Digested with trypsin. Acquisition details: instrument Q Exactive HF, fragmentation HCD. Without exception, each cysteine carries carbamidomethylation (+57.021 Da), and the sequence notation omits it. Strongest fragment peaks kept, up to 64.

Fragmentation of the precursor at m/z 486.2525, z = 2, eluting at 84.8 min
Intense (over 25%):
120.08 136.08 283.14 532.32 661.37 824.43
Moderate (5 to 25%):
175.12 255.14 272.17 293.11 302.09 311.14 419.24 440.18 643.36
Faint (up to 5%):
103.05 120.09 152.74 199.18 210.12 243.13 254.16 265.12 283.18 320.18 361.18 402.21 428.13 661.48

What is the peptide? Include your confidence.
FYELFPR
Probability: 99%
Alternatives: none found

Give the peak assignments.
y1	175.12
y2	272.17
y3	419.24
y4	532.32
y5	661.37
y6	824.43
b2	311.14
b3	440.18
y2-H2O	254.16
y2-NH3	255.14
y3-NH3	402.21
y5-H2O	643.36
a2	283.14
EL internal	243.13
YE-CO internal	265.12
YE internal	293.11
immonium F	120.08
immonium Y	136.08

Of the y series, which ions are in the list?
y1, y2, y3, y4, y5 and y6.

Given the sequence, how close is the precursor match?
Against the calculated m/z of 486.2529, the error is -0.8 ppm.

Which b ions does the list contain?
b2 and b3.

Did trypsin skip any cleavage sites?
None were missed.